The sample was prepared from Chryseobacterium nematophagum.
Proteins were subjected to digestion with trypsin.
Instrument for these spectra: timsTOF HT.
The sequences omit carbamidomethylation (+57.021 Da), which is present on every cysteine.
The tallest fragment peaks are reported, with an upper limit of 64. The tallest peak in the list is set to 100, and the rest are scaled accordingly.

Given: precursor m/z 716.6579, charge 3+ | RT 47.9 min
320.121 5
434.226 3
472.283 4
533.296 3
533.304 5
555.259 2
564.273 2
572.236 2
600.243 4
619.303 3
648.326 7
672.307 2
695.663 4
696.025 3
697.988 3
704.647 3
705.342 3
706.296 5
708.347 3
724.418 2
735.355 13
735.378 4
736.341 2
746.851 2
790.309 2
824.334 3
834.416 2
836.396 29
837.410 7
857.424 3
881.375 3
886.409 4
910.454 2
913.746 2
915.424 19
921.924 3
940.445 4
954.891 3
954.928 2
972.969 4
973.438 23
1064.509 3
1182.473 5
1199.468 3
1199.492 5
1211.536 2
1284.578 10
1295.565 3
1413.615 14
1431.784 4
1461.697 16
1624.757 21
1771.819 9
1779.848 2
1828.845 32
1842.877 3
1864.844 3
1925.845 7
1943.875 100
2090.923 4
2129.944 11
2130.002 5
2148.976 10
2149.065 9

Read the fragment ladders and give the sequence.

Precursor m/z = 716.6579, charge = 3+, neutral mass = 2146.952 Da.

y ladder, starting at 19.018 for water plus a proton, read from the C-terminus:
y? 434.226: +415.208 = residues not identified by this step
y? 533.296: +99.070 = V
y? 648.326: +115.030 = D
y? 735.355: +87.029 = S
y? 836.396: +101.041 = T
y? 1064.509: +228.113 = a gap that may be D + L/I, or E + V, or M + P (this step gives no order)
y? 1211.536: +147.027 = M(+15.99)
y? 1461.697: +250.161 = a gap that may be H + L/I (this step gives no order)
y? 1624.757: +163.060 = Y
y? 1771.819: +147.062 = F
y? 1828.845: +57.026 = G
y? 1943.875: +115.030 = D
End of the y ladder to MH+: 204.08 = a gap that may be F + G (this step gives no order)

b ladder as read from the N-terminus, with a proton (1.007) as the base:
b? 320.121: +319.114 = residues not identified by this step
b? 824.334: +504.213 = residues not identified by this step
b? 1199.492: +375.158 = residues not identified by this step
b? 1413.615: +214.123 = a gap that may be L/I + T (this step gives no order)

b 824.334 plus y 1461.697 differs from the neutral mass plus two protons by 137.06 = H
b 824.334 plus y 1211.536 differs from the neutral mass plus two protons by 113.10 = L/I
b 1199.492 plus y 1064.509 differs from the neutral mass plus two protons by 115.03 = D
b 1199.492 plus y 836.396 differs from the neutral mass plus two protons by 113.08 = L/I

That gives {204.08}DGFYHLM[Oxidation]DLTSDV{415.208}; these steps do not settle the rest. I and L are not distinguished.

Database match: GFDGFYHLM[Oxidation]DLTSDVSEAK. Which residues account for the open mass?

Gap 204.08 -> GF (204.090)
Gap 415.208 -> SEAK (415.207)
The whole peptide comes to 2146.952 Da, against 2146.952 measured.

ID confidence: 0.99
Fragment annotation: {"y4": 434.23, "y5": 533.30, "y6": 648.33, "y7": 735.36, "y8": 836.40, "y10": 1064.51, "y11": 1211.54, "y13": 1461.70, "y14": 1624.76, "y15": 1771.82, "y15(2+)": 886.41, "y16": 1828.85, "y17": 1943.88, "y18": 2090.92, "b3": 320.12, "b7": 824.33, "b10": 1199.49, "b10(2+)": 600.24, "b12": 1413.62, "y17-H2O": 1925.85}